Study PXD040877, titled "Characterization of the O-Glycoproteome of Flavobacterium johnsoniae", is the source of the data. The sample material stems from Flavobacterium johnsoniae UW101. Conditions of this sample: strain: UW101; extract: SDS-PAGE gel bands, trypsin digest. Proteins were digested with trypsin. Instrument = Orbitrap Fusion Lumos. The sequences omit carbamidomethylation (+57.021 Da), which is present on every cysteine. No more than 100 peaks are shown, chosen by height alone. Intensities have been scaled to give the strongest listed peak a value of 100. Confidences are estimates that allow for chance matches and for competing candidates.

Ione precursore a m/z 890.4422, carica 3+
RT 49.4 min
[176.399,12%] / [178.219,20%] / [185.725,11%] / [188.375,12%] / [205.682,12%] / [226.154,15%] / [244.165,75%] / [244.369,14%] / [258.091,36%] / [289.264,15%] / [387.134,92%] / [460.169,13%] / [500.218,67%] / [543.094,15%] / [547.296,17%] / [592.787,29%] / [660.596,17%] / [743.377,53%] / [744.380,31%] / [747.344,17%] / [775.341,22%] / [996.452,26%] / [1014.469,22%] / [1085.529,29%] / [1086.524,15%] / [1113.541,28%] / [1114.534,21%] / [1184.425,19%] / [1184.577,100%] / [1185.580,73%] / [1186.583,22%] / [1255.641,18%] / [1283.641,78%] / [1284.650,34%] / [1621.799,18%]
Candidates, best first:
1. EVDFFHPAAVAVMAVDNLPCEIPK	0.90
Mods: only the fixed ones
Elemental formula: C121H185N29O35S2
Calculated mass: 2668.3029 Da
Mass error: +0.7 ppm
Explained intensity: 80%
Source protein: Saccharopine dehydrogenase [NAD(+), L-lysine-forming] (Fjoh_4787, A5FAH7)
Residues: 325-348
Species: Flavobacterium johnsoniae
Measured neutral mass: 2668.305 Da
Order taken from the database: E1-H6, P7-A9, A14-V15, D16-L18, P19-I22, P23-K24
Identified fragments: {"226.154": "y2-H2O", "244.165": "y2", "258.091": "int(PC)", "387.134": "int(PCE)", "500.218": "int(LPCE)", "592.787": "b11++", "743.377": "y6", "744.380": "y6 iso1", "747.344": "a6", "775.341": "b6", "996.452": "b9-H2O", "1014.469": "b9", "1085.529": "y9", "1086.524": "y9 iso1", "1113.541": "b10", "1184.577": "b11", "1185.580": "b11 iso1", "1186.583": "b11 iso2", "1255.641": "y11", "1283.641": "b12", "1284.650": "b12 iso1"}